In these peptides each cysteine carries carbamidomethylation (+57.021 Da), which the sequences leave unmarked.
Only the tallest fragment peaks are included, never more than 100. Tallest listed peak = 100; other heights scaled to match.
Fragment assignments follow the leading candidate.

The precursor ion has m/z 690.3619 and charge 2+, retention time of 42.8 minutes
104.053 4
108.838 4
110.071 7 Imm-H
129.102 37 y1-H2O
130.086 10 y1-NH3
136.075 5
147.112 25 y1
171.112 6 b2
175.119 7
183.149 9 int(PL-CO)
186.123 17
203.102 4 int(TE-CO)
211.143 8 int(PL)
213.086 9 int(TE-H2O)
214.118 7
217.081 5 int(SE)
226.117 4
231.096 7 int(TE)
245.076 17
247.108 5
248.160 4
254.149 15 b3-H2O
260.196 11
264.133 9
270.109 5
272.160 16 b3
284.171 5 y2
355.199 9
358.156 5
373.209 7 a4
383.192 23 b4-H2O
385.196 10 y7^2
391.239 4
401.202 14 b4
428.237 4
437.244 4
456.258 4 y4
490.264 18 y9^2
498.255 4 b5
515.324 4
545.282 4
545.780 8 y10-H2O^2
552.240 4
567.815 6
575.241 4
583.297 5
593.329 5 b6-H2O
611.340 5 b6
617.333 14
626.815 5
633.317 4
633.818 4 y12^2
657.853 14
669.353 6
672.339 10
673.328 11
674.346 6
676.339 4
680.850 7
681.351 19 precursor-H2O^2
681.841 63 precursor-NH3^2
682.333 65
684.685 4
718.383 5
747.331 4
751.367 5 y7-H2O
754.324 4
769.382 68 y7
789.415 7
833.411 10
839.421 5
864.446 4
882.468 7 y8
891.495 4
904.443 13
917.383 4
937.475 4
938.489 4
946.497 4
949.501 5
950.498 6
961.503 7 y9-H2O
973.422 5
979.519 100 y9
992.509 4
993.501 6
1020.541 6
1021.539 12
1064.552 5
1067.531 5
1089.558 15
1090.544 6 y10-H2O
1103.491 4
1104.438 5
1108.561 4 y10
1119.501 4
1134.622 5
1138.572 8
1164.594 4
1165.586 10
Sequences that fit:
  LGTEPLPSETAHK (0.99)
PTMs: none | Precursor error: +0.0 ppm | Share of listed intensity explained: 53% | Order not shown by the fragments: P7-E9, T10-A11

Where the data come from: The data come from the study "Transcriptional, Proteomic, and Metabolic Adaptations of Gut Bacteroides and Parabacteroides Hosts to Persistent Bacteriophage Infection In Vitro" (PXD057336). The digest was prepared with trypsin. Setup: Orbitrap Exploris 480, HCD.